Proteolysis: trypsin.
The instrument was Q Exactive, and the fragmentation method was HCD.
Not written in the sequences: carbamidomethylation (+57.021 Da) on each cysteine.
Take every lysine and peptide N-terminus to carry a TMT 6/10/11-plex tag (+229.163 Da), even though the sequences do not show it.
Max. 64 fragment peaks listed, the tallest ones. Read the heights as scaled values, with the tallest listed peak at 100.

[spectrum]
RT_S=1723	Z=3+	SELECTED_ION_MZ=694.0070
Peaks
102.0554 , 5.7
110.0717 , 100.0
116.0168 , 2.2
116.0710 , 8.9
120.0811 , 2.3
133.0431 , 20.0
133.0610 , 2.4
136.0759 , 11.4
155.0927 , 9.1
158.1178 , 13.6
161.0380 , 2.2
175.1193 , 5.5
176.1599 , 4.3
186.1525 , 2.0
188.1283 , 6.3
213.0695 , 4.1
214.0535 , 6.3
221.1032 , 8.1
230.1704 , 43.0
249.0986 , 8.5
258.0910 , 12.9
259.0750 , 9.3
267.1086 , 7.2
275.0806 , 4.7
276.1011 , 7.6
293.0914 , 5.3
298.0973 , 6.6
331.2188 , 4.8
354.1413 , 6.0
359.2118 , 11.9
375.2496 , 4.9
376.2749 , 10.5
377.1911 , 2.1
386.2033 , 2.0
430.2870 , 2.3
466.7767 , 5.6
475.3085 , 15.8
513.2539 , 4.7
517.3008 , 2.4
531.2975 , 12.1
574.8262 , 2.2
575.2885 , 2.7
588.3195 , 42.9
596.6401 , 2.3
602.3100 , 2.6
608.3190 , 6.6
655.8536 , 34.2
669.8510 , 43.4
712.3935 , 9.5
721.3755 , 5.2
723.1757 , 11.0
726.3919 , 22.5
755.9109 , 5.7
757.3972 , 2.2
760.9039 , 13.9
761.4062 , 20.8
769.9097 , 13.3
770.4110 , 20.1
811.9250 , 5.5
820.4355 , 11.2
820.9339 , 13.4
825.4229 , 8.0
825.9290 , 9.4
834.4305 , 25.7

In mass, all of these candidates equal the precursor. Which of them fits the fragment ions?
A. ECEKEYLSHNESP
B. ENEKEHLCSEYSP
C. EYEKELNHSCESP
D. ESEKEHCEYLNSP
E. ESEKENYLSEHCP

It's E: ESEKENYLSEHCP. Compare the matched b and y ions: 2 for A, 3 for B, 2 for C, 5 for D and 11 for E.

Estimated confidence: 99%
Peak annotations:
m/z 102.0554: immonium E
m/z 110.0717: immonium H
m/z 116.0710: y1
m/z 133.0431: immonium C(cam)
m/z 136.0759: immonium Y
m/z 230.1704: whole tag
m/z 249.0986: EH-18 internal
m/z 258.0910: y2-18
m/z 267.1086: EH internal
m/z 276.1011: y2
m/z 298.0973: HC internal
m/z 331.2188: a1
m/z 354.1413: SEH internal
m/z 359.2118: b1
m/z 466.7767: b4(2+)
m/z 531.2975: b5(2+)
m/z 575.2885: b3
m/z 588.3195: b6(2+)
m/z 669.8510: b7(2+)
m/z 726.3919: b8(2+)
m/z 760.9039: b9-18(2+)
m/z 761.4062: b9-18(2+)+i
m/z 769.9097: b9(2+)
m/z 770.4110: b9(2+)+i
m/z 825.4229: b10-18(2+)
m/z 825.9290: b10-18(2+)+i
m/z 834.4305: b10(2+)